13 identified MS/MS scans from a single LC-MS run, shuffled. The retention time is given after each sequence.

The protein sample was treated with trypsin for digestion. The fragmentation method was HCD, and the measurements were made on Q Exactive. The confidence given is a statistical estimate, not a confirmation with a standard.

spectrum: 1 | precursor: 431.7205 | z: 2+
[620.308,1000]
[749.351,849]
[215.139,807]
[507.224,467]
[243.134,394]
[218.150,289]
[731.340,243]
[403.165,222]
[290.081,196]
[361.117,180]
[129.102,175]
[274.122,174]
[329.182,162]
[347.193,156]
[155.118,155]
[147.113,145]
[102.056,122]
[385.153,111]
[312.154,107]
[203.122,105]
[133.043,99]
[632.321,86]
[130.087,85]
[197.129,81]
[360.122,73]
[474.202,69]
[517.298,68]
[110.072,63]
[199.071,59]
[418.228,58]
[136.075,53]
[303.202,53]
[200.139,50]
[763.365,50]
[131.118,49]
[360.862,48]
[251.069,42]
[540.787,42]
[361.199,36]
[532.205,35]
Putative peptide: IELC(cam)EAK, very strong, 99%
Fragment matches:
620.308  y5
749.351  y6
215.139  a2
507.224  y4
243.134  b2
218.150  y2
731.340  y6-18
403.165  int. ELC(cam)
290.081  int. C(cam)E
361.117  int. C(cam)EA
129.102  y1-18
274.122  int. LC(cam)
329.182  y3-18
347.193  y3
147.113  y1
102.056  imm E
385.153  int. ELC(cam)-18
133.043  imm C(cam)
130.087  y1-17
474.202  int. LC(cam)EA
200.139  y2-18
532.205  int. ELC(cam)E
tR = 32.7 min

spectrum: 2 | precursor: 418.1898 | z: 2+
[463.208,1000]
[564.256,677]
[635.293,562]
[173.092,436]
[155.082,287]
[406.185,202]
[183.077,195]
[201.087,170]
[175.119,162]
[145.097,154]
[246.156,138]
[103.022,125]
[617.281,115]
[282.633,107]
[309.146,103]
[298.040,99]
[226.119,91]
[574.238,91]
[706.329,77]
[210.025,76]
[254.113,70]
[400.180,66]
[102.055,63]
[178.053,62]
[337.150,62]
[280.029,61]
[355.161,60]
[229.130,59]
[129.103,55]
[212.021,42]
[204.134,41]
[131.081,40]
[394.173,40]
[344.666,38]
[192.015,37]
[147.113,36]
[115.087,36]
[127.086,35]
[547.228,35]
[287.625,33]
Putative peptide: EAATGC(cam)AR, very strong, 99%
Fragment matches:
463.208  y4
564.256  y5
635.293  y6
173.092  a2
406.185  y3
183.077  b2-18
201.087  b2
175.119  y1
246.156  y2
617.281  y6-18
282.633  y5^2+
309.146  y6-18^2+
706.329  y7
254.113  b3-18
102.055  a1
355.161  b4-18
229.130  y2-17
344.666  y7-18^2+
547.228  y5-17
tR = 22.5 min

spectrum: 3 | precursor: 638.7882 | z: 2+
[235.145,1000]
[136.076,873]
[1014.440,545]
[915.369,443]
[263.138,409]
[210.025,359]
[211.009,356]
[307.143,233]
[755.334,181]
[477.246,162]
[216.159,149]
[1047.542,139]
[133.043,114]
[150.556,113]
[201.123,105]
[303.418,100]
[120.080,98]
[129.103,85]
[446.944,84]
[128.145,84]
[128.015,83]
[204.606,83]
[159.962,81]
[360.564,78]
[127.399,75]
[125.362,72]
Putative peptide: VYVC(cam)DYGLC(cam)K, very strong, 99%
Fragment matches:
235.145  a2
136.076  imm Y
1014.440  y8
915.369  y7
263.138  b2
307.143  y2
755.334  y6
477.246  y4
133.043  imm C(cam)
129.103  y1-18
tR = 41.2 min

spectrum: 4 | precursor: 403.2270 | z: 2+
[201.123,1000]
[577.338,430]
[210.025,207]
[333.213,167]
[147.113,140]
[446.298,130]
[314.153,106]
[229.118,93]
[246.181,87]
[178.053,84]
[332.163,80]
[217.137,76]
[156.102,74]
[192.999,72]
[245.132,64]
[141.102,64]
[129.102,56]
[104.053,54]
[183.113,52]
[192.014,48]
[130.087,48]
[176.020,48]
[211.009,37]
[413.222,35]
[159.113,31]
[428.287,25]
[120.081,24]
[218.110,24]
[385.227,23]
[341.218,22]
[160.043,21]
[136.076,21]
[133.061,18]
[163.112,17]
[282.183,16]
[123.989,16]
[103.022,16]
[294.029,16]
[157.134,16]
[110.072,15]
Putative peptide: DIMLSVK, very strong, 99%
Fragment matches:
201.123  a2
577.338  y5
333.213  y3
147.113  y1
446.298  y4
229.118  b2
246.181  y2
332.163  a3
217.137  int. IM-28
245.132  int. IM
129.102  y1-18
104.053  imm M
130.087  y1-17
428.287  y4-18
tR = 44.1 min

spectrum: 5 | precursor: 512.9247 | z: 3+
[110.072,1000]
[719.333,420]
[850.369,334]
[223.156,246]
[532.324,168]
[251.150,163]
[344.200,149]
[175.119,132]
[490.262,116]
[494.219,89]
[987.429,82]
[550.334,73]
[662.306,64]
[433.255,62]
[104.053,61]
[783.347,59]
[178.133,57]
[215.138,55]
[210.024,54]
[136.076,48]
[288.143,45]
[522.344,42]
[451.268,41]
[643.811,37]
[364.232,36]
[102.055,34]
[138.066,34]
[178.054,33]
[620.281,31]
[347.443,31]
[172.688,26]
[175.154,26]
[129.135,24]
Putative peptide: HIISVHMGGDSVER, very strong, 99%
Fragment matches:
110.072  imm H
719.333  y7
850.369  y8
223.156  a2
532.324  b5-18
251.150  b2
344.200  b6^2+
175.119  y1
490.262  y4
494.219  y9^2+
987.429  y9
550.334  b5
662.306  y6
433.255  b4-18
104.053  imm M
451.268  b4
643.811  y12^2+
364.232  b3
102.055  imm E
tR = 33.7 min

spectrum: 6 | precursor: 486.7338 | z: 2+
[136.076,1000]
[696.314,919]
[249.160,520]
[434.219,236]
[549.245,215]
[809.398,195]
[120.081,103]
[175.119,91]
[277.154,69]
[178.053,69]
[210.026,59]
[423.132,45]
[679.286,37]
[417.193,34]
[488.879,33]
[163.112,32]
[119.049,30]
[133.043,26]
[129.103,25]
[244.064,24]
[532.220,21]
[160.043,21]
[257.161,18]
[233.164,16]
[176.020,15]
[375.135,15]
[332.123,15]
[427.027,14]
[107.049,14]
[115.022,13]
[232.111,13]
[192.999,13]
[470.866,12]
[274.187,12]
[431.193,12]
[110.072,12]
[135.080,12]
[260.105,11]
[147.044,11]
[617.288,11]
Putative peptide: YLFDC(cam)VR, very strong, 99%
Fragment matches:
136.076  imm Y
696.314  y5
249.160  a2
434.219  y3
549.245  y4
809.398  y6
120.081  imm F
175.119  y1
277.154  b2
423.132  int. FDC(cam)
679.286  y5-17
417.193  y3-17
133.043  imm C(cam)
532.220  y4-17
257.161  y2-17
375.135  int. DC(cam)V
232.111  int. C(cam)V-28
274.187  y2
260.105  int. C(cam)V
tR = 45.6 min

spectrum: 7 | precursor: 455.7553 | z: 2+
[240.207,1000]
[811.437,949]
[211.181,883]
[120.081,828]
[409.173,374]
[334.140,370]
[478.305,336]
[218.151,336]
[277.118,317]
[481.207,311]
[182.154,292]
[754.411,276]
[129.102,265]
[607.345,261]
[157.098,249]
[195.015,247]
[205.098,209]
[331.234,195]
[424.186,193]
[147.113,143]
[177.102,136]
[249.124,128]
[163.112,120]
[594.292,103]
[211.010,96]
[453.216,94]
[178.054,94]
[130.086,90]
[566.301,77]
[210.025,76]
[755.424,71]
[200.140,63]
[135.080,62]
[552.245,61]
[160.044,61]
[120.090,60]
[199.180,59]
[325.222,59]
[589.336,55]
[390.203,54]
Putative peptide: VGFEFIAK, very strong, 99%
Fragment matches:
811.437  y7
120.081  imm F
334.140  int. GFE
478.305  y4
218.151  y2
277.118  int. FE
481.207  int. GFEF
754.411  y6
129.102  a2
607.345  y5
157.098  b2
205.098  int. GF
331.234  y3
424.186  int. FEF
147.113  y1
177.102  int. GF-28
249.124  int. FE-28
130.086  y1-17
200.140  y2-18
589.336  y5-18
390.203  int. EFI
tR = 48.2 min

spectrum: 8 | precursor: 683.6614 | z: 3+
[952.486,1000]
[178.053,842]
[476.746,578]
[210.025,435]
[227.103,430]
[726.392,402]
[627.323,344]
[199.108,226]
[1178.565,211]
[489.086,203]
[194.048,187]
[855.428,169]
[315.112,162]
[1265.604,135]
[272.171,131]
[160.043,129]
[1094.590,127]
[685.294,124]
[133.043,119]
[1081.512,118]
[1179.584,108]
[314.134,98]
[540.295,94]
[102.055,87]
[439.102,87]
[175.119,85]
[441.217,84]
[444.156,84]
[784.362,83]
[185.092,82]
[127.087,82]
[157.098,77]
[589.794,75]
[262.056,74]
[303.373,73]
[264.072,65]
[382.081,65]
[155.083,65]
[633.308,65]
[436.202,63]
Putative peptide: GPC(cam)EQLVSPEPEVSVHER, very strong, 99%
Fragment matches:
952.486  y8
476.746  y8^2+
227.103  int. PE
726.392  y6
627.323  y5
199.108  int. PE-28
1178.565  y10
855.428  y7
315.112  b3
1265.604  y11
685.294  b6
133.043  imm C(cam)
1081.512  y9
314.134  int. SPE
540.295  y4
102.055  imm E
175.119  y1
441.217  y3
444.156  b4
784.362  b7
185.092  int. SP
127.087  a2
157.098  int. SP-28
589.794  y10^2+
155.083  b2
633.308  y11^2+
tR = 38.8 min

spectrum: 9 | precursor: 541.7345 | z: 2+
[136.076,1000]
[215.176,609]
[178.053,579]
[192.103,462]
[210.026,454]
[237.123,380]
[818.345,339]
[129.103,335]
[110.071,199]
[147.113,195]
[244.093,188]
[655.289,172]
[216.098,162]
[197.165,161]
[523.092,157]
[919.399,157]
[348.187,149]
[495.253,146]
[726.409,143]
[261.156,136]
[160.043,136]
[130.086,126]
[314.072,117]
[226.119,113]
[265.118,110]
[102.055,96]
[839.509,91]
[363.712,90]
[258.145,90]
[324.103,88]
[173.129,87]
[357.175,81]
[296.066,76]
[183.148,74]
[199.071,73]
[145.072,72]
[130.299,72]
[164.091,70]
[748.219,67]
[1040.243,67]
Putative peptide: YTYC(cam)FSNK, very strong, 99%
Fragment matches:
136.076  imm Y
237.123  a2
818.345  y6
129.103  y1-18
147.113  y1
655.289  y5
919.399  y7
348.187  y3
495.253  y4
261.156  y2
130.086  y1-17
265.118  b2
tR = 36.1 min

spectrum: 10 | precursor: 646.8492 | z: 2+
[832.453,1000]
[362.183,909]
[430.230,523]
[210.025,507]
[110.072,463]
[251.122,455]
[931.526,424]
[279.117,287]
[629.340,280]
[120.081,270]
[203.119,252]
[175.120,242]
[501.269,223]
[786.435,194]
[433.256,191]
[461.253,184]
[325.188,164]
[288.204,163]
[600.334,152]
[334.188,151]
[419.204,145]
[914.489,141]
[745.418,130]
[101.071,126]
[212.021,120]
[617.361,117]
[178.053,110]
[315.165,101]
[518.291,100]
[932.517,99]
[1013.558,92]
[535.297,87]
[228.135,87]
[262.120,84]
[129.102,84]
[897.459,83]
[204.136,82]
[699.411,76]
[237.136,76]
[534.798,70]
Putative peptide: (pyro)-QIHVSQVTELR, very strong, 99%
Fragment matches:
832.453  y7
362.183  b3
110.072  imm H
931.526  y8
175.120  y1
501.269  y4-17
433.256  a4
461.253  b4
288.204  y2
600.334  y5-17
334.188  a3
914.489  y8-17
745.418  y6
101.071  imm Q
617.361  y5
315.165  int. VSQ
518.291  y4
535.297  y9^2+ M+1
228.135  int. QV
237.136  int. HV
534.798  y9^2+
tR = 44.0 min

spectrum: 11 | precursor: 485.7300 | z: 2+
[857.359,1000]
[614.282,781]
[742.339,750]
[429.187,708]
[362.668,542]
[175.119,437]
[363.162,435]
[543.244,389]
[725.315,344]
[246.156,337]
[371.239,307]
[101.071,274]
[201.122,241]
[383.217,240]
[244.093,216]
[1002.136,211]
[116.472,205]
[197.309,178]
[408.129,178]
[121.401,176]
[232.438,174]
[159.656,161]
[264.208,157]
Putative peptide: IDQAC(cam)HAR, very strong, 99%
Fragment matches:
857.359  y7
614.282  y5
742.339  y6
429.187  y7^2+
175.119  y1
543.244  y4
246.156  y2
101.071  imm Q
201.122  a2
383.217  y3
244.093  int. DQ
tR = 23.6 min

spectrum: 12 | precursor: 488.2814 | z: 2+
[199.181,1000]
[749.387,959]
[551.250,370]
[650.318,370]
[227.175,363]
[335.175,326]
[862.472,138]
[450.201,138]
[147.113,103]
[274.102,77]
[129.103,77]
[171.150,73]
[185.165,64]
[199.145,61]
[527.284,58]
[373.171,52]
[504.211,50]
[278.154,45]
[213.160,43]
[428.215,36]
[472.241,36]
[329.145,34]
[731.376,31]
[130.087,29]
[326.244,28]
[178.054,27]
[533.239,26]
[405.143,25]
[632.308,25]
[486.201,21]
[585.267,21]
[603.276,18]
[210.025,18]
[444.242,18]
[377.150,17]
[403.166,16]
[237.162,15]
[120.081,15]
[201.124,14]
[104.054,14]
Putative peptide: IIVVTDGMK, very strong, 99%
Fragment matches:
199.181  a2
749.387  y7
551.250  y5
650.318  y6
227.175  b2
335.175  y3
862.472  y8
450.201  y4
147.113  y1
274.102  int. TDG
129.103  y1-18
171.150  int. VV-28
185.165  int. IV-28
199.145  int. VV
373.171  int. VTDG
278.154  y2
213.160  int. IV
731.376  y7-18
130.087  y1-17
326.244  b3
533.239  y5-18
405.143  int. TDGM
632.308  y6-18
201.124  int. VT
104.054  imm M
tR = 40.7 min

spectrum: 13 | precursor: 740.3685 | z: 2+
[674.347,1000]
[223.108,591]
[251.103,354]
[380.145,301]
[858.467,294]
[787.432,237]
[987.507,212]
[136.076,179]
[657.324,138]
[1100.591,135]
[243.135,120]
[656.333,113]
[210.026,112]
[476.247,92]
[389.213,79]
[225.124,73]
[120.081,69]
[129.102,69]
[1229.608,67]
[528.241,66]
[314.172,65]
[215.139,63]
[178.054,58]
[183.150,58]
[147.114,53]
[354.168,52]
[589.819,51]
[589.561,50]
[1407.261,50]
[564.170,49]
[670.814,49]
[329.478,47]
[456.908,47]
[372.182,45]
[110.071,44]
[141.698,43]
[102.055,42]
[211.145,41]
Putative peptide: SYELEALPTSNQK, very strong, 99%
Fragment matches:
674.347  y6
223.108  a2
251.103  b2
380.145  b3
858.467  y8
787.432  y7
987.507  y9
136.076  imm Y
657.324  y6-17
1100.591  y10
243.135  int. EL
656.333  y6-18
476.247  y4
389.213  y3
225.124  int. EL-18
129.102  y1-18
528.241  int. PTSNQ
314.172  int. LEA
215.139  int. EL-28
183.150  int. LP-28
147.114  y1
102.055  imm E
211.145  int. LP
tR = 42.3 min